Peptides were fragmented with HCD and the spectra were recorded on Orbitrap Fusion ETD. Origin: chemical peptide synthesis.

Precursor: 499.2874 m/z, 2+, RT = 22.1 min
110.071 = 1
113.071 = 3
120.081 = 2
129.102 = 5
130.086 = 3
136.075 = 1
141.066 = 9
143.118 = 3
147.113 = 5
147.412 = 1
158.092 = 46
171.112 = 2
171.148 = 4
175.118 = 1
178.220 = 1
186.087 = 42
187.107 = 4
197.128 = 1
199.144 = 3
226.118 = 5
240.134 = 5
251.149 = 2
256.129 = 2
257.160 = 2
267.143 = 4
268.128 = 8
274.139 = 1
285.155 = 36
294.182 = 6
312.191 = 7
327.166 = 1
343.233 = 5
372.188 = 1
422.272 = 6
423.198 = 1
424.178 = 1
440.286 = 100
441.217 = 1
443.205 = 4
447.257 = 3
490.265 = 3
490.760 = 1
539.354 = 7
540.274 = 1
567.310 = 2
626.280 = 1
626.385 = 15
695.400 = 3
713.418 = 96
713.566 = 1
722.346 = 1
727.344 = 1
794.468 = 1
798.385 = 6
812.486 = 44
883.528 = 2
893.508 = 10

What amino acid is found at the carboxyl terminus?
That is lysine (K).

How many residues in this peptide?
A total of 10 residues.

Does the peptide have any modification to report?
No, none.

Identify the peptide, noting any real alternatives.
NAVSSVPPVK
Match probability: 0.99
Alternatives: -

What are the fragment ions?
y1-H2O	129.10
y1-NH3	130.09
int. AV-CO	143.12
y1	147.11
a2	158.09
int. AV	171.11
b2	186.09
int. VS	187.11
int. VP	197.13
int. VSS-H2O	256.13
a3	257.16
b3-H2O	267.14
b3-NH3	268.13
int. VSS	274.14
b3	285.16
int. VPP	294.18
y3	343.23
b4	372.19
y4-H2O	422.27
y4	440.29
y5	539.35
b6-H2O	540.27
y6	626.39
y7	713.42
y8-H2O	794.47
y8	812.49
y9	883.53

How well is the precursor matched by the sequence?
Theoretical m/z = 499.2875, thus error = -0.1 ppm.

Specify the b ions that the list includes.
b2, b3 and b4.

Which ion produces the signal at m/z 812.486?
The peak at m/z 812.486 is y8: the last 8 residues (VSSVPPVK), charge 1+.

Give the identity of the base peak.
Ion: y4. m/z: 440.286. Corresponds to the last 4 residues (PPVK), charge 1+.